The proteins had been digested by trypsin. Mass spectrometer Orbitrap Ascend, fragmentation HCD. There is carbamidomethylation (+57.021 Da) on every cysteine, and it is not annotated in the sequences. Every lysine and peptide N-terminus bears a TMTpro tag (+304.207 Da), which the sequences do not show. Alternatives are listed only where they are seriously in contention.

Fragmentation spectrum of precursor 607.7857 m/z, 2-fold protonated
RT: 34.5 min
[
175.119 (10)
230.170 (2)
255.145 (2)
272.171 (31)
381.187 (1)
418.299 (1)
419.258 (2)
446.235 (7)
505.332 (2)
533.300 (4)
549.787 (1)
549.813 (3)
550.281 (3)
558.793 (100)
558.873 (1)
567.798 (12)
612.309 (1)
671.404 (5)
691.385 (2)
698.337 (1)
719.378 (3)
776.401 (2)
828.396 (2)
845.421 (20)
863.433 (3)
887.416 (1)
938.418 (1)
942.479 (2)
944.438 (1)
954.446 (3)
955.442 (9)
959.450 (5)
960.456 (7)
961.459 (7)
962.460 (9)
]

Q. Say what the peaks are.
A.
ion	m/z
y1 +R	175.119
y2 +P	272.171
b1 +N	419.258
b2 +N	533.300
b3 +W	719.378
b4 +G	776.401
y2-NH3	255.145
y6-H3PO4	698.337
b5-H3PO4	845.421
b6-H3PO4	942.479
a3	691.385
prec-H3PO4++	558.793

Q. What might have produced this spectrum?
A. {"NNWGS(+79.97)PR": "99%"}

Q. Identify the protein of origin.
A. Integrin alpha-7 (ITGA7, Q13683), residues 1146 to 1152.

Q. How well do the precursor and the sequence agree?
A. The deviation from the calculated m/z of 607.7856 is +0.2 ppm.